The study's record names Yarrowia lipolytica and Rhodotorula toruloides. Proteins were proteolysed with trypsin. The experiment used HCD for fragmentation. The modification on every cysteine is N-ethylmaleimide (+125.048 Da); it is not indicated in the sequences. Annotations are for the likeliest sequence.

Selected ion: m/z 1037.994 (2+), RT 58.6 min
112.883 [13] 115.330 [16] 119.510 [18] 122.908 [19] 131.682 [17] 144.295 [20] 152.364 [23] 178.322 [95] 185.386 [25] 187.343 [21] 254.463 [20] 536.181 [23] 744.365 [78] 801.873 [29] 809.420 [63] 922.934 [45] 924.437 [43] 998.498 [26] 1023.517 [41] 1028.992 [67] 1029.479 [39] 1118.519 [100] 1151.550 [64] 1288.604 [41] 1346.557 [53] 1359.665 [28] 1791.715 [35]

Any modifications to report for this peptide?
Nope.

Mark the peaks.
  744.365 y14++
  801.873 y15++
  809.420 y7
  922.934 y17++
  924.437 b9
  1023.517 y9
  1028.992 precursor-H2O++
  1029.479 precursor-NH3++
  1151.550 b11
  1288.604 y11
  1359.665 y12

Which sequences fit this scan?
MVLEDGAAHQVDSSELAFR 99%

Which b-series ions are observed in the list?
b9 and b11.

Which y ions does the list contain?
y7, y9, y11, y12, y14, y15 and y17.

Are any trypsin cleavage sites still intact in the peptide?
Missed cleavages: none.

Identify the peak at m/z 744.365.
m/z 744.365, ion y14++, the last 14 residues (GAAHQVDSSELAFR), charge 2+.